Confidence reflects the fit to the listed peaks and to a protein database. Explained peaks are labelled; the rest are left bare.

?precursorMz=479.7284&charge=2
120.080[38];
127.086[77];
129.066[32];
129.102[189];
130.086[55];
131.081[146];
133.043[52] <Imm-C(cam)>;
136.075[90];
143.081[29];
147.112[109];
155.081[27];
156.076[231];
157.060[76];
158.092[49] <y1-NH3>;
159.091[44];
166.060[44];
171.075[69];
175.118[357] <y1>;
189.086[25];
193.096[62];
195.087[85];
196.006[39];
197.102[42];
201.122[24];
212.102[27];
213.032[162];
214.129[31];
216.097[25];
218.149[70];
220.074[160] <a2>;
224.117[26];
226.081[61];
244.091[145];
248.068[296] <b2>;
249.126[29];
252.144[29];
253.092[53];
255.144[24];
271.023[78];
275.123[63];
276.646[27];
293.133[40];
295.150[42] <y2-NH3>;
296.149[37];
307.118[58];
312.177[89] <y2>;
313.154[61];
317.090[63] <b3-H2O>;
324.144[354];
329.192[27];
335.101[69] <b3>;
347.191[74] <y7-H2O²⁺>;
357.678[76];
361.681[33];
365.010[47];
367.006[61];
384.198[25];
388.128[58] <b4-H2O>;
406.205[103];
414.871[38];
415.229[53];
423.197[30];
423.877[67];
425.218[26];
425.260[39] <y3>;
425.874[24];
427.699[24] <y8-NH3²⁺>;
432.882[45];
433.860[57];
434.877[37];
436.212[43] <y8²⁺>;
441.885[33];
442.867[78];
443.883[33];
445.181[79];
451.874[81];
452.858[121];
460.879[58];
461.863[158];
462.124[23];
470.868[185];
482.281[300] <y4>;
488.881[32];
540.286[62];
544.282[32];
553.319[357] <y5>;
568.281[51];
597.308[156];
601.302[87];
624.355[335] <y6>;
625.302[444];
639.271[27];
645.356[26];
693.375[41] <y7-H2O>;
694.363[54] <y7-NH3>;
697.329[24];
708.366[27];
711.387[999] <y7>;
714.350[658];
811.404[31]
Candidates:
1) SC(cam)SAAGLHR (confident, 99%)
Modified residues: carbamidomethylation on C2
Chemical formula: C37H63N15O13S
Error: -2.9 ppm
Share of listed intensity explained: 36%
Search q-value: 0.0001
Protein: 5'-AMP-activated protein kinase catalytic subunit alpha-2 (Prkaa2, Q8BRK8)
Organism: Mus musculus
Precursor neutral mass: 957.442 Da

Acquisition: The sample material stems from Mus musculus. Sample details: strain: C57BL/6J; material: quadriceps muscle; extract: multiplexed kinase inhibitor bead enrichment. Protein digestion was performed with trypsin. Peptides were fragmented with HCD and the spectra were recorded on Q Exactive HF.